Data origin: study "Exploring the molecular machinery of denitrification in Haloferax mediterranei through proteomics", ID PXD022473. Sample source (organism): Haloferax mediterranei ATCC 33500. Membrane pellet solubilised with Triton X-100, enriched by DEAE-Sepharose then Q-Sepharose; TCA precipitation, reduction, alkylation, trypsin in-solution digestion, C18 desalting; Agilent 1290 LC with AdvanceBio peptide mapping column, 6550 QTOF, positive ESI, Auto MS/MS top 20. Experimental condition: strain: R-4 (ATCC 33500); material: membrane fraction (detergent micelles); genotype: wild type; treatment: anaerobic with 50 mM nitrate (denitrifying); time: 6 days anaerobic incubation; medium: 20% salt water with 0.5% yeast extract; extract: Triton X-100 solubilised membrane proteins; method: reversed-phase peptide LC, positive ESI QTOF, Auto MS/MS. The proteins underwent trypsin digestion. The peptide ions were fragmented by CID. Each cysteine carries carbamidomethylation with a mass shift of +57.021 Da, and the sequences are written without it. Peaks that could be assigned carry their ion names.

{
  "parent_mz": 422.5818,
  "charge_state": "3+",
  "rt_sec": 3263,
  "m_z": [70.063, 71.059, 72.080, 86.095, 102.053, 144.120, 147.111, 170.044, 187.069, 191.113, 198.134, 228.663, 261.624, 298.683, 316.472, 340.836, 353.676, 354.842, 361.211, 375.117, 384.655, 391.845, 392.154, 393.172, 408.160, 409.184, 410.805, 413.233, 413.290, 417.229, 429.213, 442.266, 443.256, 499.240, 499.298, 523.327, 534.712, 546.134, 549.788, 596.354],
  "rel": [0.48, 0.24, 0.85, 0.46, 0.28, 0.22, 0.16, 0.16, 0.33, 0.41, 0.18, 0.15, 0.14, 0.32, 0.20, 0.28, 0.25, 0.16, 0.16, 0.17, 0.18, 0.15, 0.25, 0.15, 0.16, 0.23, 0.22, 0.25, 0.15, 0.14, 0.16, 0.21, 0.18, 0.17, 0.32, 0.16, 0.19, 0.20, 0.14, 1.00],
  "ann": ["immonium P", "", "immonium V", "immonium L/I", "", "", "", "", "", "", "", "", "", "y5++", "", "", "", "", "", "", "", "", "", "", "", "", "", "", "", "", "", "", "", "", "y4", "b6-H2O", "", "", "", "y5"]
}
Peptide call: LLGTVGEPINPR (low, 60%)